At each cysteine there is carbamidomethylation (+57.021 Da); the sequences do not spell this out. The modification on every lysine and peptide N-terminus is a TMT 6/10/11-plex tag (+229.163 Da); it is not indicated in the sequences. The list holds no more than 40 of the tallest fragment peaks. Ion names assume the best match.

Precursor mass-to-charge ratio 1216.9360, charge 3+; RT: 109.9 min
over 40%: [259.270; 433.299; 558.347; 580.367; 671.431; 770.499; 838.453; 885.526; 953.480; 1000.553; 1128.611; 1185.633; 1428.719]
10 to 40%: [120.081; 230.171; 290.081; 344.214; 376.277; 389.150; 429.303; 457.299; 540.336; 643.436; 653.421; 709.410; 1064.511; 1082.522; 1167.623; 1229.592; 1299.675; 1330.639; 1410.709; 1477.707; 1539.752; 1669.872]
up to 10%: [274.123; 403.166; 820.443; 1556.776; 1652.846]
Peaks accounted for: 376.277 y1 +K, 433.299 y2 +G, 580.367 y3 +F, 709.410 y4 +E, 838.453 y5 +E, 953.480 y6 +N[+0.9840], 1082.522 y7 +E, 1229.592 y8 +F, 1330.639 y9 +T, 1477.707 y10 +F, 344.214 b1 +N, 457.299 b2 +I, 558.347 b3 +T, 671.431 b4 +I, 770.499 b5 +V, 885.526 b6 +D, 1000.553 b7 +D, 1128.611 b8 +Q, 1185.633 b9 +G, 1299.675 b10 +N, 1428.719 b11 +E, 1556.776 b12 +Q, 1669.872 b13 +L, 820.443 y5-H2O, 1064.511 y7-H2O, 540.336 b3-H2O, 653.421 b4-H2O, 1167.623 b9-H2O, 1410.709 b11-H2O, 1539.752 b12-NH3, 1652.846 b13-NH3, 429.303 a2, 643.436 a4, 274.123 int LC, 290.081 int CE, 389.150 int CEV, 403.166 int LCE, 120.081 immonium F, 230.171 cleaved tag
Potential peptides:
  NITIVDDQGNEQLCEVLFTFEN[+0.9840]EEFGK at M+1	0.90
Mods: deamidation on N22
Share of listed intensity explained: 93%
Species: Bacillus subtilis
Observed mass: 3647.786 Da (M+1 peak)
Order taken from the database: C14-L17

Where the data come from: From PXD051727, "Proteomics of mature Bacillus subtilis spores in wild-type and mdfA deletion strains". The sample was sourced from Bacillus subtilis PY79. Recorded for this sample: strain: PY79; material: mature spores; extract: high pH reversed-phase peptide fraction; fraction: 3. Proteins were digested with trypsin. Instrument: Orbitrap Fusion.